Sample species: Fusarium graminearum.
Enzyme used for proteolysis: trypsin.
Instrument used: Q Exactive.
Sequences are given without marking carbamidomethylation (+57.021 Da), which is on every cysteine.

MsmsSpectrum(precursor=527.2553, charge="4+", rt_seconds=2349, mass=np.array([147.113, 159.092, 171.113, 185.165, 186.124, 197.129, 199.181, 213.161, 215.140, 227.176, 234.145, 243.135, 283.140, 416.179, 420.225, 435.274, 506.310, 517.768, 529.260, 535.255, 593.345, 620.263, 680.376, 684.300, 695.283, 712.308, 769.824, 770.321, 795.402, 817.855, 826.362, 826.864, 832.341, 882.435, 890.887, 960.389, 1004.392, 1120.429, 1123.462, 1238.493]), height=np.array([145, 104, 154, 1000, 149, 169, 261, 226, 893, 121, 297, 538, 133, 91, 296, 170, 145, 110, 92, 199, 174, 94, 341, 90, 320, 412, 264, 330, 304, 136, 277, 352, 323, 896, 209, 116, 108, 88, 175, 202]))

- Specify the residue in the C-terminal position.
  Lysine, symbol K.

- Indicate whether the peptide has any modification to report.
  None.

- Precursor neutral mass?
  2104.992 Da, which is the difference m/z − 1.00728 multiplied by 4.

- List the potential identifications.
  VILELDGKDYQHCDWSK
Reliability: very strong, 99%

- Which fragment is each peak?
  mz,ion
147.113,y1
159.092,imm. W
185.165,a2
186.124,int GK
199.181,int IL-CO
213.161,b2
215.140,int LE-CO
227.176,int IL
234.145,y2
243.135,int LE
416.179,int DGKD
420.225,y3
535.255,y4
695.283,y5
712.308,y11++
769.824,y12++
770.321,y12++ isotope
817.855,y13-NH3++
826.362,y13++
826.864,y13++ isotope
832.341,y6
890.887,y14++
960.389,y7
1123.462,y8
1238.493,y9
Looks chimeric with: GLSDSSALFR, charge 2, m/z 526.77; its peaks: b2 171.113, y3 435.274, y4 506.310, y5 593.345, y6 680.376, y7 795.402, y8 882.435